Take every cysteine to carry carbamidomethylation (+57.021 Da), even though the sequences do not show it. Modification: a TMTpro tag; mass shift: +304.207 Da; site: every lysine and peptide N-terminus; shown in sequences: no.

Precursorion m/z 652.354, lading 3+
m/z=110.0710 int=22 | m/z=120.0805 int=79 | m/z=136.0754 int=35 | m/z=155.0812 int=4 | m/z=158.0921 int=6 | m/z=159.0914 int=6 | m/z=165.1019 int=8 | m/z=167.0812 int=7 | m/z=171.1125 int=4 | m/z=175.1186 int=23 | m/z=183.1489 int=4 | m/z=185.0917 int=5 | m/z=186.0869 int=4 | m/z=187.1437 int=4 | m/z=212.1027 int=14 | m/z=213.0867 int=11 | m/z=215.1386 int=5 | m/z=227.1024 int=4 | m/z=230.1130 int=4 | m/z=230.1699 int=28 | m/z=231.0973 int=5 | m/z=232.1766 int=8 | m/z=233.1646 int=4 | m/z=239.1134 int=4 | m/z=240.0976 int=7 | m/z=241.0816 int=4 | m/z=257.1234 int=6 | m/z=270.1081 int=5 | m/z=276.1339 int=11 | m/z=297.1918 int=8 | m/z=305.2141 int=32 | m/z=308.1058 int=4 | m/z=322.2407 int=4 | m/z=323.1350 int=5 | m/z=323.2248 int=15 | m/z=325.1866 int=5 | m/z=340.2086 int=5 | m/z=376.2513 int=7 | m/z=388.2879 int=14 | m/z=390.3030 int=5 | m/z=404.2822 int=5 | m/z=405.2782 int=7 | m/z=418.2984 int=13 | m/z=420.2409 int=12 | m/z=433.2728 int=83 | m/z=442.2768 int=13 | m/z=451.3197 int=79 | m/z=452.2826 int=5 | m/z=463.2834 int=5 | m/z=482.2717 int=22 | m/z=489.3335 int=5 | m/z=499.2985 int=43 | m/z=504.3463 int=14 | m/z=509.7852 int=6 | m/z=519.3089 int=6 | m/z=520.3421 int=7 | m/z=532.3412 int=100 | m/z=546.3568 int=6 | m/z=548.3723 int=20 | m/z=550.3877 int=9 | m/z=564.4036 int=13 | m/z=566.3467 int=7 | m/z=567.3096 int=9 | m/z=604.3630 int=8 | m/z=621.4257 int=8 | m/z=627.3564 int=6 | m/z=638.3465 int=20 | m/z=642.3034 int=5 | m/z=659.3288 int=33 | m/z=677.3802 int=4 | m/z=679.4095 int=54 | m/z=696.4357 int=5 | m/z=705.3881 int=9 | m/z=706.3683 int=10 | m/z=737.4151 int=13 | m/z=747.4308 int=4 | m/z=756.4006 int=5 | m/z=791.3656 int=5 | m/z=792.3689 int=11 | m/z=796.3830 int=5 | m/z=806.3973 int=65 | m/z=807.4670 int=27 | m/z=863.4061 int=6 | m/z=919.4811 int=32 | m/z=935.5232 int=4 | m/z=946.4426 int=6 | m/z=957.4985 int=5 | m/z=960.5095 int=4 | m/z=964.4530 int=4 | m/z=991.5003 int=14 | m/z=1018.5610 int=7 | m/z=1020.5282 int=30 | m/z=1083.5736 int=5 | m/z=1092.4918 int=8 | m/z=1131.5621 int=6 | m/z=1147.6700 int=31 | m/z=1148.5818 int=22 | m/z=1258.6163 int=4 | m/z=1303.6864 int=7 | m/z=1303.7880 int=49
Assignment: QVFQQTLFCPGGLR, probability 99%
PTMs: only the fixed ones
Molecular formula: C82[13C]7H140N22[15N]2O23S
Theoretical neutral mass: 1954.0419 Da
Share of listed intensity explained: 52%
Bond coverage: 10 of 13
Peak assignments: 175.1186 is y1 | 499.2985 is y5 | 659.3288 is y6 | 806.3973 is y7 | 919.4811 is y8 | 1020.5282 is y9 | 1148.5818 is y10 | 433.2728 is b1 | 532.3412 is b2 | 679.4095 is b3 | 807.4670 is b4 | 935.5232 is b5 | 158.0921 is y1-NH3 | 482.2717 is y5-NH3 | 642.3034 is y6-NH3 | 1131.5621 is y10-NH3 | 1018.5610 is b6-H2O | 405.2782 is a1 | 504.3463 is a2 | 155.0812 is PG internal | 171.1125 is GL internal | 187.1437 is TL-CO internal | 212.1027 is PGG internal | 215.1386 is TL internal | 230.1130 is QT internal | 257.1234 is QQ internal | 276.1339 is FQ internal | 308.1058 is FC internal | 325.1866 is PGGL internal | 120.0805 is imm. F | 305.2141 is intact tag

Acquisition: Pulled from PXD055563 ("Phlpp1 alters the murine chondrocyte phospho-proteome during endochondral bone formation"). This one is from Mus musculus. Recorded for this sample: material: chondrocytes; extract: total protein (unenriched); fraction: 05. Digestion was done with trypsin. The mass spectrometer was Orbitrap Fusion Lumos.